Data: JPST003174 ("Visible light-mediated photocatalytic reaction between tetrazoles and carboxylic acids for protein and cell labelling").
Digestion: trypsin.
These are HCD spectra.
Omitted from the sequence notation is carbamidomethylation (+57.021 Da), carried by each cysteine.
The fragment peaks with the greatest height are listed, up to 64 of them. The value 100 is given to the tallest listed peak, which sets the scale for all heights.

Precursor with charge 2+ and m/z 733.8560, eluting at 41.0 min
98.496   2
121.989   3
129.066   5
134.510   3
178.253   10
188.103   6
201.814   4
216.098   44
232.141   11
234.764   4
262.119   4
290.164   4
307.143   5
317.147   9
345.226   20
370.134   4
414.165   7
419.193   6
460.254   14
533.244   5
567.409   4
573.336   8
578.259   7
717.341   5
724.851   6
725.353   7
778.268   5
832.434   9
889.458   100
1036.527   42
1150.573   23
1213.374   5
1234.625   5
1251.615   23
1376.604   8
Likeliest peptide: TNTNFGVCLDLGR - high
Calculated mass: 1465.6984 Da
Precursor mass error: -0.6 ppm
Explained intensity: 79%
Backbone bonds with an ion: 9 of 12
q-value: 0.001
From protein: Colipase (CLPS, A0JNQ7)
Protein positions: 97-109
Organism: Bos taurus
Residues the ladder does not order: T1-N2, V7-C8, G12-R13
Peak annotations:
m/z 188.10: a2
m/z 216.10: b2
m/z 232.14: y2
m/z 262.12: int. NF
m/z 317.15: b3
m/z 345.23: y3
m/z 414.17: b4-17
m/z 460.25: y4
m/z 573.34: y5
m/z 578.26: b5
m/z 724.85: prec-18^2
m/z 725.35: prec-17^2
m/z 832.43: y7
m/z 889.46: y8
m/z 1036.53: y9
m/z 1150.57: y10
m/z 1251.62: y11